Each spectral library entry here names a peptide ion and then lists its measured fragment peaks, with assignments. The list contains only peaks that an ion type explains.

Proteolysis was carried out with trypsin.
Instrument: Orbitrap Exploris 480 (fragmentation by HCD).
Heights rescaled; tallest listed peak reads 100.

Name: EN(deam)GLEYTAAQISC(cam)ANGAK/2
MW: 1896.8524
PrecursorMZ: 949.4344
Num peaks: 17
147.113 17 y1
275.172 14 y3
387.187 24 a4
397.170 34 b4-18
415.182 24 b4
460.249 13 y5
526.215 55 b5-18
544.224 18 b5
620.281 17 y6
707.311 82 y7
790.321 15 b7-18
820.398 43 y8
1019.494 72 y10
1090.530 74 y11
1191.578 100 y12
1354.644 63 y13
1483.690 28 y14
Certainty: probable, 95%

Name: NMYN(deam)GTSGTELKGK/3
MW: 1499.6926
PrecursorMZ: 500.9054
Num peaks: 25
104.053 24 imm M
129.102 65 y1-18
130.086 8 y1-17
136.076 100 imm Y
147.113 17 y1
204.134 24 y2
218.096 51 a2
229.064 11 b2-17
246.088 15 b2
251.102 11 internal YN(deam)-28
279.097 14 internal YN(deam)
332.230 13 y3
410.233 11 y8^2
445.313 13 y4
489.267 22 y10^2
537.775 14 y11-18^2
546.780 32 y11^2
574.356 11 y5
619.308 11 y12-18^2
628.311 31 y12^2
675.404 9 y6
732.426 25 y7
819.457 35 y8
977.526 20 y10
1092.553 14 y11
Certainty: secure, 99%

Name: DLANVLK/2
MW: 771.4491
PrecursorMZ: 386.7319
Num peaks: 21
129.102 5 y1-18
130.086 4 y1-17
147.113 10 y1
186.087 11 internal AN
186.124 1 internal NV-28
201.123 100 a2
214.119 2 internal NV
229.118 14 b2
242.186 2 y2-18
260.197 14 y2
285.156 20 internal ANV
300.155 1 b3
327.204 1 internal NVL
329.219 1 y6^2
359.265 3 y3
398.239 3 internal LANV
414.199 1 b4
456.283 1 y4-17
473.308 8 y4
527.318 1 y5-17
544.345 59 y5
Certainty: secure, 99%